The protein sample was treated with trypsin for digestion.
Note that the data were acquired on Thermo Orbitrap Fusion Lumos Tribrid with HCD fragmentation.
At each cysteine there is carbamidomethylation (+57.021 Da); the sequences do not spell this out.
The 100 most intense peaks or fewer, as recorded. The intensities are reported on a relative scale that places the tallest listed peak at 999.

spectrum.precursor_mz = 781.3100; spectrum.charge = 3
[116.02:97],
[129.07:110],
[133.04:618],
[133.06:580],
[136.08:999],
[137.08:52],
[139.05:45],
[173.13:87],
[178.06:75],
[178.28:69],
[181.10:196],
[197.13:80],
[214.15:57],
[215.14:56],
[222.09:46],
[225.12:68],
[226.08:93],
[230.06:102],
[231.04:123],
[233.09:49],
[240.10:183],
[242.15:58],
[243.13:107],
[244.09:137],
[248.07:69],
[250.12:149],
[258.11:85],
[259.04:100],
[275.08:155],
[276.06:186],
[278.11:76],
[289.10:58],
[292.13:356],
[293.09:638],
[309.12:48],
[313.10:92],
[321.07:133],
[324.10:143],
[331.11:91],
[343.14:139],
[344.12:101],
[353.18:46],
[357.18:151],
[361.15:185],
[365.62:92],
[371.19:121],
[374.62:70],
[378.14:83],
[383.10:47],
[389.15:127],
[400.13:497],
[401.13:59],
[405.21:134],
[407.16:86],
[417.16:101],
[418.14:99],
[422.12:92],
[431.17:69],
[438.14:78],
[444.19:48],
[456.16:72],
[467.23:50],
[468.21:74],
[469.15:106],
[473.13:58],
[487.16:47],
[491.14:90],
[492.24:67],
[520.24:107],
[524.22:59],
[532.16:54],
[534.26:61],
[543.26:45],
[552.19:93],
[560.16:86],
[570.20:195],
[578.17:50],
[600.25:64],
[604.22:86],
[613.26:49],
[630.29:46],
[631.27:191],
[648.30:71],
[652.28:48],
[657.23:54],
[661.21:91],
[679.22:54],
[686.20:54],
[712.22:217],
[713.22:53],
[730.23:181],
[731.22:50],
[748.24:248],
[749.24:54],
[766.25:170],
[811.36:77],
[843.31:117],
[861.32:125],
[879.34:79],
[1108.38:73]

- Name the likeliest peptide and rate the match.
    EQCCTSICSLYQLENYCN | 0.99

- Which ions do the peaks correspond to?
  133.04 is Imm-C(cam), 133.06 is y1, 136.08 is Imm-Y, 137.08 is Imm-Y isotope, 240.10 is b2-H2O, 258.11 is b2, 275.08 is y2-H2O, 276.06 is y2-NH3, 293.09 is y2, 343.14 is internal SIC-H2O, 353.18 is internal QLE-H2O, 357.18 is internal LEN, 361.15 is internal SIC, 371.19 is internal QLE, 389.15 is internal ENY-H2O, 400.13 is b3-H2O, 401.13 is b3-H2O isotope, 405.21 is internal LYQ, 407.16 is internal ENY, 418.14 is b3, 422.12 is internal CCT, 438.14 is y3-H2O, 456.16 is y3, 492.24 is internal SLYQ, 520.24 is internal LENY, 524.22 is internal CSLY, 534.26 is internal YQLE, 552.19 is y4-H2O, 560.16 is b4-H2O, 570.20 is y4, 578.17 is b4, 661.21 is b5-H2O, 679.22 is b5, 748.24 is b6-H2O, 749.24 is b6-H2O isotope, 766.25 is b6, 861.32 is b7-H2O, 879.34 is b7, 1108.38 is b9-H2O

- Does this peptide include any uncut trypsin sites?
  Zero.

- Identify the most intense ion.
  The ion Imm-Y gives the peak at m/z 136.08; it corresponds to the immonium ion of tyrosine.

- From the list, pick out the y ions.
  y1, y2, y3 and y4.

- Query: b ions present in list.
  b2, b3, b4, b5, b6 and b7.